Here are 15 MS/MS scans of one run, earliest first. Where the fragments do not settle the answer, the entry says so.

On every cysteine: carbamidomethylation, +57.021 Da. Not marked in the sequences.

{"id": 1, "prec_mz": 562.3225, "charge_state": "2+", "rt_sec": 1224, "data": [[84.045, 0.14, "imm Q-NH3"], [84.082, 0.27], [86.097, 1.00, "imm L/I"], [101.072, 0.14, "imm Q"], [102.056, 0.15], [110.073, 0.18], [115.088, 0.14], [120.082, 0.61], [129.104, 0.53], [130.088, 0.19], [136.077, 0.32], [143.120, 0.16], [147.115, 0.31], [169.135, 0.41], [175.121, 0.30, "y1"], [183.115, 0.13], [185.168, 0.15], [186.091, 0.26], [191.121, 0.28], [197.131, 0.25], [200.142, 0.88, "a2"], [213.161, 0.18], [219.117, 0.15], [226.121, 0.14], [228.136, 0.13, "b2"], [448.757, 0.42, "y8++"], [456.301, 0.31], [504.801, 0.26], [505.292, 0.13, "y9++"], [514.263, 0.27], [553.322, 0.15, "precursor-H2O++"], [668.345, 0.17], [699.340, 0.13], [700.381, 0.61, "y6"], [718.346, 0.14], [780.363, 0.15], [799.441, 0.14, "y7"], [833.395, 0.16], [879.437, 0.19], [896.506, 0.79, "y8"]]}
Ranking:
1. NIPVSQVNPR, probability 0.99
PTMs: none | Intensity explained: 42% | Peptide ends: one end was not made by the enzyme

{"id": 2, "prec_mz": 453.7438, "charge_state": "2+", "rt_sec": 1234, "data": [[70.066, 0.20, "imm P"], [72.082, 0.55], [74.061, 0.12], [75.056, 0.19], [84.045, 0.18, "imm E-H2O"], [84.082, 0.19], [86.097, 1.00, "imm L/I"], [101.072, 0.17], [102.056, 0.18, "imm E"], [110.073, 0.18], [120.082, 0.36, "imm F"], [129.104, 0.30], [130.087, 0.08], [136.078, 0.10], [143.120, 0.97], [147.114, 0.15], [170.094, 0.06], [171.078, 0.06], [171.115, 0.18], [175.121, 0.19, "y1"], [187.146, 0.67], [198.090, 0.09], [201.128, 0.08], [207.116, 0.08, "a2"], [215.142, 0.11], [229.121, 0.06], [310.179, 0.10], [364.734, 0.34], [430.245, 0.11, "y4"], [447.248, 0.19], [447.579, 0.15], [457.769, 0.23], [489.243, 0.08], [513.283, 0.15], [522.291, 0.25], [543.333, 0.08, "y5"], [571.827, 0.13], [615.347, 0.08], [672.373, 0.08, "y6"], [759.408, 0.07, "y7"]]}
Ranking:
1. FSELSAPR, probability 0.90
PTMs: none | Intensity explained: 30% | Protein's organism: Homo sapiens | Peptide ends: one end was not made by the enzyme

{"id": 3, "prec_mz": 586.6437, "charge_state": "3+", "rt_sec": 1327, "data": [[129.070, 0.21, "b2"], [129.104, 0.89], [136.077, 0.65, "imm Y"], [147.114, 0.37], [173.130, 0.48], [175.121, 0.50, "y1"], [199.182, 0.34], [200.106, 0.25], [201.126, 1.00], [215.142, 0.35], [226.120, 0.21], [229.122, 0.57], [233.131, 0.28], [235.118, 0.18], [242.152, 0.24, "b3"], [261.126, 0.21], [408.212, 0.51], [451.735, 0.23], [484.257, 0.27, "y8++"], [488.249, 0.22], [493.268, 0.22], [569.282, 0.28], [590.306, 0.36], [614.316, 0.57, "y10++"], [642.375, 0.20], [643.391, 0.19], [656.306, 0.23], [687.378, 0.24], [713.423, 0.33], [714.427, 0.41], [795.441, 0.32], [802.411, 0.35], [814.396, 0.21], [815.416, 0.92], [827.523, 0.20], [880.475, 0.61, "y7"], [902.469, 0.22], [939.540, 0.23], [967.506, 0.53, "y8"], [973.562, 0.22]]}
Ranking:
1. GALTSTPYSPTQHLER, probability 0.90
PTMs: none | Intensity explained: 24% | Protein's organism: Homo sapiens | Peptide ends: one end was not made by the enzyme

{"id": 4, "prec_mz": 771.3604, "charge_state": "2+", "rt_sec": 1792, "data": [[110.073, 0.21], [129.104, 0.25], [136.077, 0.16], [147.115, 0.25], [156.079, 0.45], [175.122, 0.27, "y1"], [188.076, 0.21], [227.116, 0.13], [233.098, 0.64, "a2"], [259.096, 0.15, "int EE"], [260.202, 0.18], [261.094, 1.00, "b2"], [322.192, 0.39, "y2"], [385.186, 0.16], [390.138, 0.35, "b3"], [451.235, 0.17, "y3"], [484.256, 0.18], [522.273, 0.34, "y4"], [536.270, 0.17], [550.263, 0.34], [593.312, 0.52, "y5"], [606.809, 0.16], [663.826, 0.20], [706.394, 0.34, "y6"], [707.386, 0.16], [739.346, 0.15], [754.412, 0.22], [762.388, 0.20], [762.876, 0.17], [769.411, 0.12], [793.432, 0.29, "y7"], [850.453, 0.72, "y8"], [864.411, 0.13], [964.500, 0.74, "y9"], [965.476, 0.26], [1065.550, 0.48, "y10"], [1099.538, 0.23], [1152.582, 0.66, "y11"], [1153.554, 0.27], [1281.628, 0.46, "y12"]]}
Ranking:
1. MEESTNGSLAAEFR, probability 0.99
PTMs: none | Intensity explained: 60% | Protein's organism: Homo sapiens | Peptide ends: one end was not made by the enzyme

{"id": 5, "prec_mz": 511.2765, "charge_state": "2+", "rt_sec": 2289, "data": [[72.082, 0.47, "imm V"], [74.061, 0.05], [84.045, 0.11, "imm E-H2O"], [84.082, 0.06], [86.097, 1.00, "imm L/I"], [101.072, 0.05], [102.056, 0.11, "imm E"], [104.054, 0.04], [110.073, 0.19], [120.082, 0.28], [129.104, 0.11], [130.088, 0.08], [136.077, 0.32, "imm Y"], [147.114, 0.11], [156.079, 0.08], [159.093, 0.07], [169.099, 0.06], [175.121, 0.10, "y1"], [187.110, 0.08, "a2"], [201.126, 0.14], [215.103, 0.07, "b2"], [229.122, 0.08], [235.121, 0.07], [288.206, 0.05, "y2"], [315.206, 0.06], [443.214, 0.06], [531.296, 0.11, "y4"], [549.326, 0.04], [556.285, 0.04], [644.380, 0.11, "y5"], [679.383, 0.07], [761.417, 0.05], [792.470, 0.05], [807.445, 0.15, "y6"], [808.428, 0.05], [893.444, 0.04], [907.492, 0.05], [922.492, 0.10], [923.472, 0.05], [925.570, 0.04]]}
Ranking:
1. VDYLNELR, probability 0.98
PTMs: none | Intensity explained: 55% | Protein's organism: Homo sapiens | Peptide ends: one end was not made by the enzyme

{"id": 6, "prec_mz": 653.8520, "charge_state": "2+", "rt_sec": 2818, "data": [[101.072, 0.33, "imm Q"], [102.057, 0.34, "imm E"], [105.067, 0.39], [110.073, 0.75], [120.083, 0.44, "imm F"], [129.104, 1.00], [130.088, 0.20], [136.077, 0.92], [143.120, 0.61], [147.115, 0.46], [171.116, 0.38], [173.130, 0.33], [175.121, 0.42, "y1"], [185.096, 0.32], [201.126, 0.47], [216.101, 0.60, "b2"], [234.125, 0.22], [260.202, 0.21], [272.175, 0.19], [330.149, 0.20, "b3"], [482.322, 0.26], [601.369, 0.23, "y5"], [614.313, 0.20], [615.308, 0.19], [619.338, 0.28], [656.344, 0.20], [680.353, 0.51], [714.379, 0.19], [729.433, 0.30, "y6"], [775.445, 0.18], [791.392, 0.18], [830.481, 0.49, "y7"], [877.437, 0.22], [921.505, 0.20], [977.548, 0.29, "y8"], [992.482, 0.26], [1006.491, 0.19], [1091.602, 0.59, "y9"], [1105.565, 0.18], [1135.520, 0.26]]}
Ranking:
1. SQNFTQALLER, probability 0.99
PTMs: none | Intensity explained: 30% | Protein's organism: Homo sapiens | Peptide ends: one end was not made by the enzyme

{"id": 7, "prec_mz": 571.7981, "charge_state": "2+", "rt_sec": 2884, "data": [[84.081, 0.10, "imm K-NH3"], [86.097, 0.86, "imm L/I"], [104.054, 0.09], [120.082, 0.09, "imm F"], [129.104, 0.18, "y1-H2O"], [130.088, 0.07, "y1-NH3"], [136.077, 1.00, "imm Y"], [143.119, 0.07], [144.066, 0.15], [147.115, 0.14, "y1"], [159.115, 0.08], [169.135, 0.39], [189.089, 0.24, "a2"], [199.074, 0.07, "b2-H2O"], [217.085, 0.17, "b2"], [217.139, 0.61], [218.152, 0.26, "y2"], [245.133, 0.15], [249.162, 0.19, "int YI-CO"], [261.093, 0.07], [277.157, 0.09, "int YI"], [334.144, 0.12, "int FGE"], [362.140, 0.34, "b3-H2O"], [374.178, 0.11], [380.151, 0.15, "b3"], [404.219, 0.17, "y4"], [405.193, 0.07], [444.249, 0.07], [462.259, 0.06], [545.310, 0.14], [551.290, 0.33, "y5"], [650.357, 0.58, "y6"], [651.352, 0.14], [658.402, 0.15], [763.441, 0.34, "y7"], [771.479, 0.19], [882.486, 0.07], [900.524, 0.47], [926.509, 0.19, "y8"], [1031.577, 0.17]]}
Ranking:
1. DTYIVFGEAK, probability 0.99
PTMs: none | Intensity explained: 64% | Protein's organism: Homo sapiens | Peptide ends: one end was not made by the enzyme

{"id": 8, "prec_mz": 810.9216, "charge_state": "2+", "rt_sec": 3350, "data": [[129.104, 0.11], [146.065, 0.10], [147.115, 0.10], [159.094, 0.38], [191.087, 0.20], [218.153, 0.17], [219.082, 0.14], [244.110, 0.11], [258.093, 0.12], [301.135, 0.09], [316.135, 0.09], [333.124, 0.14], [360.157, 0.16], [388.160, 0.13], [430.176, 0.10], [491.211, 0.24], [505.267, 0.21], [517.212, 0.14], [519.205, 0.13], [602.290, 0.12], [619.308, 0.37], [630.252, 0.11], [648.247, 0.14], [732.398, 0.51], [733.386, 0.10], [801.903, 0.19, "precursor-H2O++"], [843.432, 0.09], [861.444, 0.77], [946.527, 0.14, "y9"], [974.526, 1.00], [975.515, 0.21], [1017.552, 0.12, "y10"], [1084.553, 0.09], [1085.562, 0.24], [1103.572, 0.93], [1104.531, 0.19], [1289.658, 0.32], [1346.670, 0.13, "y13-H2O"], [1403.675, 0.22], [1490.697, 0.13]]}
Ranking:
1. QQEFAAGVFSNPAVR, probability 0.55

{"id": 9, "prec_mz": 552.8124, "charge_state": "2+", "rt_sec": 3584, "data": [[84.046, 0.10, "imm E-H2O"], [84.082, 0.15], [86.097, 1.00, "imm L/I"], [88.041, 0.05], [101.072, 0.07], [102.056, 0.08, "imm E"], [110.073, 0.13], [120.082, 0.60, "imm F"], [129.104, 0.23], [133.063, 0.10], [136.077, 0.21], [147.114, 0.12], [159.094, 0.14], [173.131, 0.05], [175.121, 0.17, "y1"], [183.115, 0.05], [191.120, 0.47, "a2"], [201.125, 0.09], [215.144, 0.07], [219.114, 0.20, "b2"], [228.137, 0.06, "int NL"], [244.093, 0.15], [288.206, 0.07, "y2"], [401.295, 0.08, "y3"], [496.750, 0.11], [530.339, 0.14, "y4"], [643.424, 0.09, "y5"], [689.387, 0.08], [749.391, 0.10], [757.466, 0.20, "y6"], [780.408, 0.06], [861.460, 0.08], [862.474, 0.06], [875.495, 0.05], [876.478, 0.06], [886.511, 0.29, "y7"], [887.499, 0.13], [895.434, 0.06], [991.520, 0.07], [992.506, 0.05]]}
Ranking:
1. AFENLEIIR, probability 0.99
PTMs: none | Intensity explained: 58% | Protein's organism: Homo sapiens | Peptide ends: one end was not made by the enzyme

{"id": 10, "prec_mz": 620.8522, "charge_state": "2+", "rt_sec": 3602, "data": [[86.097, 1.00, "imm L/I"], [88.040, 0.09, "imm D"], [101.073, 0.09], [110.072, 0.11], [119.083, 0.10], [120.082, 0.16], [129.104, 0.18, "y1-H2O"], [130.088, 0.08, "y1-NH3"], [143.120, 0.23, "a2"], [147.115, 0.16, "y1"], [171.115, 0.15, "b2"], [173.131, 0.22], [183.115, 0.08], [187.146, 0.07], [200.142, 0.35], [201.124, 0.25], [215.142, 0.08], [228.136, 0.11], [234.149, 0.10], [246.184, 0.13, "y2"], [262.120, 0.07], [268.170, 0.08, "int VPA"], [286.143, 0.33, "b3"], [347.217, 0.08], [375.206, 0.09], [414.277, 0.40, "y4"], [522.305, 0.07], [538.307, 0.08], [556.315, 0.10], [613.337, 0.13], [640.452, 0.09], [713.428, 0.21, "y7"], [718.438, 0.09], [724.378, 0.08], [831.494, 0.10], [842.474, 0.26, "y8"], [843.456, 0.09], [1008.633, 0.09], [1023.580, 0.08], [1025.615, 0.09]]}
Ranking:
1. GLDIEAEVPAVK, probability 0.99
PTMs: none | Intensity explained: 52% | Protein's organism: Homo sapiens | Peptide ends: one end was not made by the enzyme

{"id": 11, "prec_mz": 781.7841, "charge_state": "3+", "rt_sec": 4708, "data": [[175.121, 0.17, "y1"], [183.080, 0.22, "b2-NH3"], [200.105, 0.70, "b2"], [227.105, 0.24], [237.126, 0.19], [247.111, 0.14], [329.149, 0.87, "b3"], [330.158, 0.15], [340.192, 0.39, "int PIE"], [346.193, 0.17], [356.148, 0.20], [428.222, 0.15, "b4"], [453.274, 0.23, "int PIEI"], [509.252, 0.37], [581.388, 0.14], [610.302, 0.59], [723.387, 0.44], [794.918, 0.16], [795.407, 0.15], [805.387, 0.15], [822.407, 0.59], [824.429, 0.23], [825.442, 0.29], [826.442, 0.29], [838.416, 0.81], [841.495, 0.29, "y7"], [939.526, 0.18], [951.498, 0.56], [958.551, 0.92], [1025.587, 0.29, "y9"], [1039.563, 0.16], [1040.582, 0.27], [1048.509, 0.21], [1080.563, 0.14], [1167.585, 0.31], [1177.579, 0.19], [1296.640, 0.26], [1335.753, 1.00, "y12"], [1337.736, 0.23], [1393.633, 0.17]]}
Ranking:
1. AQEVPIEIKPVNPSPLSQLQR, probability 0.90
PTMs: none | Intensity explained: 33% | Protein's organism: Homo sapiens | Peptide ends: one end was not made by the enzyme

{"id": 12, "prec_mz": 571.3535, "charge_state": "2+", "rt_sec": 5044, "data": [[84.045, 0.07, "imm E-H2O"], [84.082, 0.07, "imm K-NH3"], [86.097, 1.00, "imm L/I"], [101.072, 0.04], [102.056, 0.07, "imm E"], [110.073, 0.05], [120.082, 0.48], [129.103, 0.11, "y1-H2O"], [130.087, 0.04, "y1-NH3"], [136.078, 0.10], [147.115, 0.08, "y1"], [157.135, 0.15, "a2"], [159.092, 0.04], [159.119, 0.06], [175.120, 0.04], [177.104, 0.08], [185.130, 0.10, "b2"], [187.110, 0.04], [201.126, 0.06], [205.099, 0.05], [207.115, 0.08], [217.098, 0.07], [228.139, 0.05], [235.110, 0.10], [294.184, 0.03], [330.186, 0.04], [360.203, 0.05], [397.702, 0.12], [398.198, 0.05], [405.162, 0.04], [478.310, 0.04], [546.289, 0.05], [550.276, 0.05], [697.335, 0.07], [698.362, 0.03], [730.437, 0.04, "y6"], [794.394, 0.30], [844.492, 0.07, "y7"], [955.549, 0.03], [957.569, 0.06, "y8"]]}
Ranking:
1. ALLNVELELK, probability 0.70

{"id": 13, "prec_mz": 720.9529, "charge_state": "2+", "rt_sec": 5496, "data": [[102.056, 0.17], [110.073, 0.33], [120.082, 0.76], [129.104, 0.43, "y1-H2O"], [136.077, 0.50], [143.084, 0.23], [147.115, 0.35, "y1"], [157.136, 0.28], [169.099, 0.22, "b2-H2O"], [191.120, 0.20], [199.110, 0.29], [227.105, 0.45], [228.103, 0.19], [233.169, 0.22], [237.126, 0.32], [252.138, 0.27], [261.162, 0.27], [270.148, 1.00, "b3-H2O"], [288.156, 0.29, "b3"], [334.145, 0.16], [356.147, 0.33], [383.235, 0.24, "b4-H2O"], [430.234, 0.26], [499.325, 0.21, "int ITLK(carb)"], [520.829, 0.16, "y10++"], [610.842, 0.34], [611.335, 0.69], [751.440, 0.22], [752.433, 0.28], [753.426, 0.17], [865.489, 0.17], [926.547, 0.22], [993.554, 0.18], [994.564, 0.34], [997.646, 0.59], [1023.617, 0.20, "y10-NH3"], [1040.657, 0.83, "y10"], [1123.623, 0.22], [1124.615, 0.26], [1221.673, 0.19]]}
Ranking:
1. VSTLPAITLK(carb)LGGK, probability 0.30

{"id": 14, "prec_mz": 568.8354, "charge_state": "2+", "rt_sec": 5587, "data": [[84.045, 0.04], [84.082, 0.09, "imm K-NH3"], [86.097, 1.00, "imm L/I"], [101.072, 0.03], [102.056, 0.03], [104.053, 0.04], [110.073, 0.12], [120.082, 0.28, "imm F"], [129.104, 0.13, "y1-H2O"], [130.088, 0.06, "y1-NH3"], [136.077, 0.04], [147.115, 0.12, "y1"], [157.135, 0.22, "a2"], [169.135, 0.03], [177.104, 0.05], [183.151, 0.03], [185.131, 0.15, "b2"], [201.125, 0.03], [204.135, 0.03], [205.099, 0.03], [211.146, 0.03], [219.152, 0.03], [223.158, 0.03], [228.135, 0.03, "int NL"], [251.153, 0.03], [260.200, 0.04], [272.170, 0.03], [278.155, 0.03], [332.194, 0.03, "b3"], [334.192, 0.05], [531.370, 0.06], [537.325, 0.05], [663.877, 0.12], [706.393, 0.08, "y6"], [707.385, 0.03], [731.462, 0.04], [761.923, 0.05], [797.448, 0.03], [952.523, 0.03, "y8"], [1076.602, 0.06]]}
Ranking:
1. LAFVANLFNK, probability 0.40

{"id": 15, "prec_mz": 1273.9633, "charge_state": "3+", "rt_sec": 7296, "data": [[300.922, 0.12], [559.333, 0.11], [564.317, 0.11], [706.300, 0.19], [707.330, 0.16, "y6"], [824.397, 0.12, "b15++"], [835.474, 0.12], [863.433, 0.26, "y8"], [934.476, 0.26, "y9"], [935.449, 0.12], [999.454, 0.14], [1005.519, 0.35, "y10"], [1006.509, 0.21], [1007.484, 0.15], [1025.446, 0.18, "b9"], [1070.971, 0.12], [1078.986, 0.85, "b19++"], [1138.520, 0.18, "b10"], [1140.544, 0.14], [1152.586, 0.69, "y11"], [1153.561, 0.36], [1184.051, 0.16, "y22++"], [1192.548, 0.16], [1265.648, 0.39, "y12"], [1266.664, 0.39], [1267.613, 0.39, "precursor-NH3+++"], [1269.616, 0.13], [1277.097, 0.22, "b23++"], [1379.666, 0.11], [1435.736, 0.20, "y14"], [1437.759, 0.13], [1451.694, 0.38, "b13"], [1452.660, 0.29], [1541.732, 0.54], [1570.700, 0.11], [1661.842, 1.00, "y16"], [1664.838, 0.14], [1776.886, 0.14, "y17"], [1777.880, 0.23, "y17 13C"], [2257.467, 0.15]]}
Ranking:
1. SPNCQGLMHLQGKPVCSFDPEGLIFAAGVNSEMVK with an M+2 precursor, probability 0.90
PTMs: only the fixed ones | Intensity explained: 60% | Protein's organism: Homo sapiens

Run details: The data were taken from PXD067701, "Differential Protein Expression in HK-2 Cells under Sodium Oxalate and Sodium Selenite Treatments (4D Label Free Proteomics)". Species sampled: Homo sapiens. Recorded for this sample: strain: HK-2; material: cells. The peptides result from digestion with trypsin. Peptides were fragmented with HCD and the spectra were recorded on Q Exactive.